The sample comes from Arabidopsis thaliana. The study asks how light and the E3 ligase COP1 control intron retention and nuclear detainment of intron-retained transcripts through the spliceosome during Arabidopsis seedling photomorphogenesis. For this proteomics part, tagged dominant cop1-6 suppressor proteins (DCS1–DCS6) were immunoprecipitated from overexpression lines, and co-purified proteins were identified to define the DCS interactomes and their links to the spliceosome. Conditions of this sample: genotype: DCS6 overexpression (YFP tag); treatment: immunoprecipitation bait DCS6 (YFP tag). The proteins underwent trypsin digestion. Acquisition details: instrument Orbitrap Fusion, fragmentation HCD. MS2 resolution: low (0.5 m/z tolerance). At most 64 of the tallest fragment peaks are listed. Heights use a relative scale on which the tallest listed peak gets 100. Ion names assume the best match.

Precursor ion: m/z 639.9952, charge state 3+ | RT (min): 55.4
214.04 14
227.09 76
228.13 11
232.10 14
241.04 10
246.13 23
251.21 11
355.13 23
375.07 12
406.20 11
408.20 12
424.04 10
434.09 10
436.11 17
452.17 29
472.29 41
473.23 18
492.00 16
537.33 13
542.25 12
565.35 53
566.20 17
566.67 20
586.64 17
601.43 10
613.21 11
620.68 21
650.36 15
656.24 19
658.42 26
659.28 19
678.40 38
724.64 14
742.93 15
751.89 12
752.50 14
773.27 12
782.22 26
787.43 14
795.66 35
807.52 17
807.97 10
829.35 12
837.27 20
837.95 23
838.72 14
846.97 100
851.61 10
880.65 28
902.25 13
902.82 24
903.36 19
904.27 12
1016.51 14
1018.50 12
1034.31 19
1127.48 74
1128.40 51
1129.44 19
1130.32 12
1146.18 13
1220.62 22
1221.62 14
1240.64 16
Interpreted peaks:
227.09  b2+
246.13  y2+
375.07  y3+
472.29  y4+
473.23  y4+ M+1
620.68  y10++
658.42  y5+
678.40  b7+
773.27  y6+
782.22  y14++
902.25  y7+
903.36  y16++
1016.51  b10+
1127.48  y9+
1128.40  y9+ M+1
1240.64  y10+
Top candidate: LIEGAGHLPQEDWPEKV, 99%
PTMs: none; Molecular formula: C87H132N22O27; Monoisotopic mass: 1916.9632 Da; Matched intensity: 35%; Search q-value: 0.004; Peptide ends: one end was not made by the enzyme